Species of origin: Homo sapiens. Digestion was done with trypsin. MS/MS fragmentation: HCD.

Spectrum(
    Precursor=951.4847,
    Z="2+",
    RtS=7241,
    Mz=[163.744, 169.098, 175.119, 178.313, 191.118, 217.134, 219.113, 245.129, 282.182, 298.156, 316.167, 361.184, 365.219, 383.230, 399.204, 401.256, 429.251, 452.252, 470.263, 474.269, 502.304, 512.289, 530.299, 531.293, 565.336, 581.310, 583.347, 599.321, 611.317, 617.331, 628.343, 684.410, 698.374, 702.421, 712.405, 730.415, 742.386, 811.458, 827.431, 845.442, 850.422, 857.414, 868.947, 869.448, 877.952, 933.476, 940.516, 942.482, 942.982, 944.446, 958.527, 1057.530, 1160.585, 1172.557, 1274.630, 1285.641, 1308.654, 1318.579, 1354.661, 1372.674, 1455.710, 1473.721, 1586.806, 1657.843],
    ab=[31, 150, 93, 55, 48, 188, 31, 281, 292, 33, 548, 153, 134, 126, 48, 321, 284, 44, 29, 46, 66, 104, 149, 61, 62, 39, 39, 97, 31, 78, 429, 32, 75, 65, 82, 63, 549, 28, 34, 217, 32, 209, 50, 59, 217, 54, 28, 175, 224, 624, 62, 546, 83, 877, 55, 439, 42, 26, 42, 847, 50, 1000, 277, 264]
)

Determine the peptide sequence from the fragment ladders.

Precursor m/z 951.4847, charge 2+, neutral mass 1900.955 Da.

The y-ion series, read from the C-terminus, with a start of 19.018 (water plus a proton):
y1 175.119: +156.101 = R
y? 361.184: +186.065 = a gap consistent with W, or A + D, or E + G
y? 474.269: +113.085 = L/I
y? 531.293: +57.024 = G
y? 628.343: +97.050 = P
y? 742.386: +114.043 = N
y? 857.414: +115.028 = D
y? 944.446: +87.032 = S
y? 1057.530: +113.084 = L/I
y? 1172.557: +115.027 = D
y? 1285.641: +113.084 = L/I
y? 1372.674: +87.033 = S
y? 1473.721: +101.047 = T
y? 1586.806: +113.085 = L/I
y? 1657.843: +71.037 = A
Last y ion to whole peptide (MH+): 244.12 = a gap consistent with F + P, or L/I + M

The b ladder begins at 1.007 (a proton) and is read from the N-terminus:
b2 245.129: +244.122 = a gap consistent with F + P, or L/I + M
b3 316.167: +71.038 = A
b4 429.251: +113.084 = L/I
b5 530.299: +101.048 = T
b6 617.331: +87.032 = S
b7 730.415: +113.084 = L/I
b8 845.442: +115.027 = D
b9 958.527: +113.085 = L/I
b11 1160.585: +202.058 = a gap consistent with A + M, or D + S
b12 1274.630: +114.045 = N

Putting the steps together: [244.122 Da]ALTSLDLSDNPGL[186.065 Da]R. This is not a full sequence. Leu and Ile weigh the same, so both are written L.

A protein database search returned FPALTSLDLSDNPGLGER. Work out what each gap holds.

FP weighs 244.121, for the gap of 244.122.
GE weighs 186.064, for the gap of 186.065.
The whole peptide comes to 1900.953 Da, against 1900.955 measured.

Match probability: 99%
Marked peaks: 169.098 int PA, 175.119 y1, 217.134 a2, 245.129 b2, 282.182 int PAL, 298.156 b3-H2O, 316.167 b3, 361.184 y3, 383.230 int PALT, 401.256 a4, 429.251 b4, 470.263 int PALTS, 474.269 y4, 502.304 a5, 512.289 b5-H2O, 530.299 b5, 531.293 y5, 583.347 int PALTSL, 599.321 b6-H2O, 611.317 y6-NH3, 617.331 b6, 628.343 y6, 702.421 a7, 712.405 b7-H2O, 730.415 b7, 742.386 y7, 827.431 b8-H2O, 845.442 b8, 857.414 y8, 868.947 y17-H2O 2+, 869.448 y17-H2O 2+ isotope, 877.952 y17 2+, 940.516 b9-H2O, 942.482 precursor-H2O 2+, 942.982 precursor-H2O 2+ isotope, 944.446 y9, 958.527 b9, 1057.530 y10, 1160.585 b11, 1172.557 y11, 1274.630 b12, 1285.641 y12, 1354.661 b13-NH3, 1372.674 y13, 1455.710 y14-H2O, 1473.721 y14, 1586.806 y15, 1657.843 y16